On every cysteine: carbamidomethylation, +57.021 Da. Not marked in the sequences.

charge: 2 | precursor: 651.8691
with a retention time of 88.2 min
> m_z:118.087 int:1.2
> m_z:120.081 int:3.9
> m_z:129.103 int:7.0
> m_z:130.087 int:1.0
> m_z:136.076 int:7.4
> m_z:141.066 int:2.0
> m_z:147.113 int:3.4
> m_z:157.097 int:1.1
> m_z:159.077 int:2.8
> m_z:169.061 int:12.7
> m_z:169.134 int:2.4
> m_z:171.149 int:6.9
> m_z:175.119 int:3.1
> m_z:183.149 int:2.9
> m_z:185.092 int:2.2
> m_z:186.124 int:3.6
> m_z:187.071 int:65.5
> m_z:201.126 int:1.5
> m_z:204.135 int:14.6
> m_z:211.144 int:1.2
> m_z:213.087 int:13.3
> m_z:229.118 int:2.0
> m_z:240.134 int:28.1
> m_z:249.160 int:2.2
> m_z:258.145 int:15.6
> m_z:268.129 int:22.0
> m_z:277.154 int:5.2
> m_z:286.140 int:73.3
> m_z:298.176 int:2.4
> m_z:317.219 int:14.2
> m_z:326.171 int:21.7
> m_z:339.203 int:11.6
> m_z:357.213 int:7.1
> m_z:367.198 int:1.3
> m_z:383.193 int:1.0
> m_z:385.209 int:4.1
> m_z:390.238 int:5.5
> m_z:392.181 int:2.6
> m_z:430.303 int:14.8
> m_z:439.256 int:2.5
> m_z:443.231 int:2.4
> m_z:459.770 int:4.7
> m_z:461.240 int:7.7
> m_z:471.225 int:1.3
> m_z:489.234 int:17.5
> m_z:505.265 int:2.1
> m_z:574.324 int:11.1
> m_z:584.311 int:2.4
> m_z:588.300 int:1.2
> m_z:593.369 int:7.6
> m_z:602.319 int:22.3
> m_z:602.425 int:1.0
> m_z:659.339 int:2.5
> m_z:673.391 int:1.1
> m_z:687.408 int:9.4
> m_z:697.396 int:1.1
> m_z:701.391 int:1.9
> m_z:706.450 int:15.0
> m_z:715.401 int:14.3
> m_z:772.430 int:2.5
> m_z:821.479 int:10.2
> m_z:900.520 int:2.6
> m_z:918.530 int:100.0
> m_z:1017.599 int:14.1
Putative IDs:
* EGVVPDLYLLGK (confidence 99%)
Elemental formula: C61H99N13O18
Calculated mass: 1301.7231 Da
Explained intensity: 82%
Backbone bonds with an ion: 10 of 11
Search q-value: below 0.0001
Neutral mass: 1301.724 Da
Residues whose order the peaks leave open: E1-G2
Interpreted peaks: 918.53 -> y8, 286.14 -> b3, 187.07 -> b2, 602.32 -> int. PDLYL, 268.13 -> b3-H2O, 326.17 -> int. PDL, 489.23 -> int. PDLY, 258.15 -> a3, 706.45 -> y6, 430.30 -> y4, 204.14 -> y2, 715.40 -> int. PDLYLL, 317.22 -> y3, 1017.60 -> y9, 213.09 -> int. PD, 169.06 -> b2-H2O, 821.48 -> y7, 593.37 -> y5, 136.08 -> immonium Y, 357.21 -> a4, 129.10 -> y1-H2O, 390.24 -> int. LYL, 277.15 -> int. LY, 459.77 -> y8++, 385.21 -> b4, 186.12 -> y2-H2O, 147.11 -> y1, 159.08 -> a2, 392.18 -> int. DLY, 900.52 -> y8-H2O, 185.09 -> int. PD-CO, 249.16 -> int. LY-CO, 505.27 -> int. DLYL, 229.12 -> int. DL, 367.20 -> b4-H2O, 157.10 -> int. GV, 130.09 -> y1-NH3

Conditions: This sample is of Microbacterium sp. origin. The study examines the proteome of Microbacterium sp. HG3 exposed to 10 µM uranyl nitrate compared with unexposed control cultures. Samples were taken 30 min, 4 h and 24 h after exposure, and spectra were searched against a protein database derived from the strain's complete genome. Recorded for this sample: strain: HG3. Proteolysis: trypsin. The mass spectrometer used for acquisition was Q Exactive HF.